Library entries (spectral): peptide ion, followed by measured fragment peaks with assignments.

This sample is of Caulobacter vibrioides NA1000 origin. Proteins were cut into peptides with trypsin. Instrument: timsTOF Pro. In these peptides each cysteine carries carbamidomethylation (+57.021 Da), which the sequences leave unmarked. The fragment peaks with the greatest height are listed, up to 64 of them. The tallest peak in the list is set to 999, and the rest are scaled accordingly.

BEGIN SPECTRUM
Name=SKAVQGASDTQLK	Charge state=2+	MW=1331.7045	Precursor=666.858
      m/e         I annotation
=============================
  269.018        44
  269.163        28    b3-H2O
  286.096        56
  287.171        90        b3
  328.680        39
  340.203        43
  344.158        37 QGAS internal
  358.242        85
  381.157        64
  386.235       119        b4
  396.186        22
  398.152        30
  411.184        77
  428.101        39
  443.259        30
  481.217        27
  496.291        34    b5-H2O
  503.223        92
  512.286        48
  530.675        56
  538.282        45
  552.654        44
  556.290        43
  559.293        88    y11^2+
  571.206        47
  575.726        39
  597.336        83
  630.835        26
  668.826        68
  688.292        48
  762.388        39        y7
  764.405        14
  787.355        45
  819.429        38        y8
  844.422        28        b9
  844.482        35
  854.432        30
  901.344        59
  913.398        26
  919.477        30
  922.332        36
  930.443        46    y9-NH3
  930.472        26
  947.481        53        y9
  957.451        53
 1046.542        64       y10
 1073.531        34       b11
 1080.458        26
 1117.594        48       y11
 1118.579        55
 1152.959        33
 1332.716       999      prec
END SPECTRUM
Probability correct: 99%

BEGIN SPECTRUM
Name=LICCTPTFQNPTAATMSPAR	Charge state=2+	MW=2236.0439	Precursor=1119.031
      m/e         I annotation
=============================
  343.206        24        y3
  387.210        22        b3
  430.236        28        y4
  457.228        14
  488.255        12
  535.196        21 ICCT internal
  547.240        11        b4
  557.271        32
  620.285        21        a5
  630.273        26    b5-H2O
  648.286        82        b5
  662.319        50        y6
  733.361        33        y7
  795.897        29
  805.400        19
  845.918        11    y16^2+
  846.386        25        b7
  895.341        14
  895.365        18
  926.439        11
  993.444        16        b8
  998.948        10
 1002.504        58       y10
 1040.540        12
 1109.873        11
 1110.521        23 prec-NH3^2+
 1111.507        22
 1112.043        12
 1116.538        22       y11
 1235.551        20       b10
 2010.880       126       y18
 2237.045       999      prec
END SPECTRUM
Probability correct: 99%

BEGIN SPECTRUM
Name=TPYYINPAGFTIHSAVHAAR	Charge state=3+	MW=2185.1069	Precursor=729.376
      m/e         I annotation
=============================
  262.125        50
  288.133        66
  299.130        61
  299.139        76 YY-CO internal
  317.192        46        y3
  327.133       128 YY internal
  344.163       107    b3-H2O
  345.181        51
  362.169       451        b3
  424.187       219 PYY internal
  454.254       137        y4
  457.224        61
  497.237       275        a4
  505.930        46
  507.226        55    b4-H2O
  508.748        45
  509.280        55
  525.234       250        b4
  531.797        67    y10^2+
  537.275       134
  553.317       120        y5
  569.300        90
  587.308       149
  589.282        55
  596.791        45
  611.316        54
  624.352       331        y6
  631.658        56
  638.318       243        b5
  651.313        90 PYYIN internal
  669.361        67    y13^2+
  674.370        45
  684.345        49
  694.354        44    y7-NH3
  708.892        77
  711.389       723        y7
  724.381       118
  731.333        46
  736.378        60
  752.359       459        b6
  767.901        57
  830.447        77
  835.939        56
  837.435       128
  848.449       620        y8
  864.434        55
  905.488        57
  912.978       208    y17^2+
  914.488       150
  961.528       188        y9
 1044.056        53
 1062.580        93       y10
 1266.676       434       y12
 1337.705       172       y13
 1415.733       162
 1417.754       162
 1434.759       999       y14
 1530.782       183   y15-H2O
 1548.803       746       y15
 1661.888       665       y16
 1824.946       383       y17
 1988.006       318       y18
 2085.067       191       y19
 2186.117       510      prec
END SPECTRUM
Probability correct: 99%

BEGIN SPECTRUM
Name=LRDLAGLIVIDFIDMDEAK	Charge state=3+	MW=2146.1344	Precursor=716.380
      m/e         I annotation
=============================
  235.105       190
  253.175       193
  283.178       175
  296.667       237
  301.125       131
  328.186       233 VID internal
  331.231       139
  370.727       270
  376.181       139
  382.246       142
  395.200       182
  411.168       160
  419.660       233
  420.666       288
  426.755       186
  426.768       230     b8^2+
  433.198       222
  441.274       299
  476.801       237
  483.693       251
  531.284       182
  535.706       208
  537.276       222
  575.327       182
  593.256       204        y5
  604.238       128
  611.378       241
  626.362       292        b6
  636.319       204
  640.765       139
  650.394       200
  658.632       521
  663.891       230    b12^2+
  693.294       179
  695.418       208
  708.285       999        y6
  709.892       197
  711.817       204
  713.462       208
  739.457       354        b7
  740.273       179
  775.399       179
  785.454       142
  795.432       193
  817.920       226
  821.373       467        y7
  838.427       204
  852.541       419        b8
  861.394       197
  909.368       168
  913.341       139
  913.384       208
  930.902       164
  939.416       211
  940.458       230
  941.421       153
  951.598       460        b9
  968.423       248        y8
  969.439       193
  981.969       193
 1029.408       142
 1083.472       339        y9
 1126.522       142
 1503.635       168
END SPECTRUM
Probability correct: 90%